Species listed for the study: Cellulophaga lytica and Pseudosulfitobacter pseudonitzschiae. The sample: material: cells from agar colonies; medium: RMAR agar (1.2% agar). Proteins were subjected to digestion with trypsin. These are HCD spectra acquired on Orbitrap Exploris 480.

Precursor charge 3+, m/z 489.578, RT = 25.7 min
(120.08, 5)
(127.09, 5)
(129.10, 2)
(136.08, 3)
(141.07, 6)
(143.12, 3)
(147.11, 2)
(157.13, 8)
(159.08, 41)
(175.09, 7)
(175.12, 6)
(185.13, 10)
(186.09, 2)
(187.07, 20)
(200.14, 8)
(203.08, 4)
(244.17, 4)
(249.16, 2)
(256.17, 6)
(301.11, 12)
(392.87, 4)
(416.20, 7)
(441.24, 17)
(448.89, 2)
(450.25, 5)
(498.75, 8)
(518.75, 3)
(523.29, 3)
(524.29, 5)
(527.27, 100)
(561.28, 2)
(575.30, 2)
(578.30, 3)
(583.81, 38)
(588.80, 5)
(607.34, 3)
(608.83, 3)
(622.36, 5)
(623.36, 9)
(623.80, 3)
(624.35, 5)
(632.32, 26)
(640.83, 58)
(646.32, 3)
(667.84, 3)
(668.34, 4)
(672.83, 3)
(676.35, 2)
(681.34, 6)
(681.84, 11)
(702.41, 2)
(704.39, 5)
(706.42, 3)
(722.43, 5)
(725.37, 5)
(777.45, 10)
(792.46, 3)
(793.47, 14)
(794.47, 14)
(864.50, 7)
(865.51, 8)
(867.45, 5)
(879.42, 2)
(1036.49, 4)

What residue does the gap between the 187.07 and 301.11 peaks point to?
Delta = 114.04; match: asparagine (N) (residue mass 114.04).

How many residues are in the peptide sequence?
12 amino acid residues.

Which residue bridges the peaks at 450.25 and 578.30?
Observed difference: 128.05. Matching residue: glutamine (Q). Residue mass: 128.06.

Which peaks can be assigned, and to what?
y1 +R at 175.12, y3 +FQ at 450.25, y4 +Q at 578.30, y5 +F at 725.37, y6^2 +R at 441.24, y7^2 +D at 498.75, y8^2 +G at 527.27, y9^2 +I at 583.81, y10^2 +N at 640.83, y11^2 +A at 676.35, b2 +DA at 187.07, b3 +N at 301.11, y4-NH3 at 561.28, y8-NH3 at 1036.49, y8-NH3^2 at 518.75, y10-NH3^2 at 632.32, y11-NH3^2 at 667.84, a2 at 159.08, internal-AN at 186.09, imm(F) at 120.08, y11-NH3^2 13C at 668.34

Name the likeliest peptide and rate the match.
- DANIGDRFQFQR - 99%
Likely interfering peptide: IAAVVGFTAK/2 at m/z 488.80, with y1 at 147.11, b2 at 185.13, b3 at 256.17, y5 at 523.29, y6 at 622.36, y8 at 792.46